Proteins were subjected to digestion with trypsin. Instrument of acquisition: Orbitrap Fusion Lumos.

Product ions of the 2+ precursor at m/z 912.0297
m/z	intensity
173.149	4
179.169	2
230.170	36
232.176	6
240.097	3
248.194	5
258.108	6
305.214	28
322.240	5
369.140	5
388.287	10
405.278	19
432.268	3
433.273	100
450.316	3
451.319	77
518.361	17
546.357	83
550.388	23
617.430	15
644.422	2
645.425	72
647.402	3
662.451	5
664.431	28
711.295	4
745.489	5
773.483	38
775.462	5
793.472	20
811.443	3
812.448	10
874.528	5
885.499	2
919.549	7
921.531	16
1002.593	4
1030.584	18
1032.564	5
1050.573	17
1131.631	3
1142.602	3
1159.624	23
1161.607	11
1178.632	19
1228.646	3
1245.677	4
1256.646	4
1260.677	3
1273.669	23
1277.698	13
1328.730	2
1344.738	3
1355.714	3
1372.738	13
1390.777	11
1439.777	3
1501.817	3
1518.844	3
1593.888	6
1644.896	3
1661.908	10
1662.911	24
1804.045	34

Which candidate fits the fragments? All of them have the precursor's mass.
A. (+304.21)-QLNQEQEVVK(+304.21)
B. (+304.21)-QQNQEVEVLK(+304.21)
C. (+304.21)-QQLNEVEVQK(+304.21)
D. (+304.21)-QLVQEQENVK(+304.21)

(+304.21)-QLVQEQENVK(+304.21), listed as D. Matched b and y fragment ions: 8 for A, 4 for B, 4 for C and 17 for D.

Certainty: 0.99
Assignments:
240.10 internal QE-H2O
258.11 internal QE
305.21 cleaved tag
405.28 a1
433.27 b1
451.32 y1
518.36 a2
546.36 b2
550.39 y2
617.43 a3
645.43 b3
647.40 y3-NH3
664.43 y3
745.49 a4
773.48 b4
775.46 y4-H2O
793.47 y4
885.50 b5-NH3
921.53 y5
1002.59 a6
1030.58 b6
1032.56 y6-H2O
1050.57 y6
1131.63 a7
1142.60 b7-NH3
1159.62 b7
1161.61 y7-NH3
1178.63 y7
1245.68 a8
1256.65 b8-NH3
1260.68 y8-NH3
1273.67 b8
1277.70 y8
1344.74 a9
1355.71 b9-NH3
1372.74 b9
1390.78 y9